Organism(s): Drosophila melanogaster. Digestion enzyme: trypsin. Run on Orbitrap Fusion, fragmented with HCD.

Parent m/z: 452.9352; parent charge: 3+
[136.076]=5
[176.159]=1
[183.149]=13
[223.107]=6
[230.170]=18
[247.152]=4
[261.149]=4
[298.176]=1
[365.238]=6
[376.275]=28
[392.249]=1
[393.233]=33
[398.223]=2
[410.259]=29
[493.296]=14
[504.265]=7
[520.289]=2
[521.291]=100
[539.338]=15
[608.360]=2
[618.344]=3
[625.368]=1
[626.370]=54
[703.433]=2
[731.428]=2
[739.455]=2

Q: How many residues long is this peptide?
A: 7 amino acid residues.

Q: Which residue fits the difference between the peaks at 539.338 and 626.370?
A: It works out to 87.032, which fits serine (S) (residue mass 87.032).

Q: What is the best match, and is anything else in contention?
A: (+229.16)-YQPISYK(+229.16) 99%

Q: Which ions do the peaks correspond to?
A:
376.275 y1 +K(+229.16)
539.338 y2 +Y
626.370 y3 +S
739.455 y4 +I
393.233 b1 +(+229.16)-Y
521.291 b2 +Q
618.344 b3 +P
731.428 b4 +I
608.360 y3-H2O
504.265 b2-NH3
365.238 a1
493.296 a2
703.433 a4
298.176 PIS internal
136.076 immonium Y
230.170 whole tag

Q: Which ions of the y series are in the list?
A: y1, y2, y3 and y4.

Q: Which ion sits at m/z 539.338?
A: Ion y2 is the peak at m/z 539.338: the last 2 residues (YK), charge 1+.